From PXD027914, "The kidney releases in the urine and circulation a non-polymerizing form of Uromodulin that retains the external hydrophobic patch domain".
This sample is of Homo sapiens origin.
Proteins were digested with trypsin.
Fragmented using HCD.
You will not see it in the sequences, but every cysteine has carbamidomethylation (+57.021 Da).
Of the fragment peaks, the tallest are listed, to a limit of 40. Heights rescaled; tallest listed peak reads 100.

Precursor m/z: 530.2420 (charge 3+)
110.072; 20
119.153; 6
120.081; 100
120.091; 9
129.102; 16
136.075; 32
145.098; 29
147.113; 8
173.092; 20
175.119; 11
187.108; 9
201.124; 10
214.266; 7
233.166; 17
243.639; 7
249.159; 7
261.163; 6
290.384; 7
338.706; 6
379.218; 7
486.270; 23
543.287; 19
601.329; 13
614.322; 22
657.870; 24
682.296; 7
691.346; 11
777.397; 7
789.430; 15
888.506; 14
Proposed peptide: LFDM[Oxidation]SAFM[Oxidation]AGPGNAK - good, 90%
Modified residues: oxidation on M4 and oxidation on M8
Formula: C69H105N17O22S2
Calculated mass: 1587.7062 Da
Mass error: -1.2 ppm
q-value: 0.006
Protein match: Dystroglycan 1 (DAG1, Q14118)
Protein positions: 235-249
Taxon: Homo sapiens
Neutral mass: 1587.704 Da
Interpreted peaks: y1 = 147.113, y5 = 486.270, y5++ = 243.639, y6 = 543.287, y7 = 614.322, b2 = 261.163, y1-H2O = 129.102, y2-NH3 = 201.124, a2 = 233.166, imm F = 120.081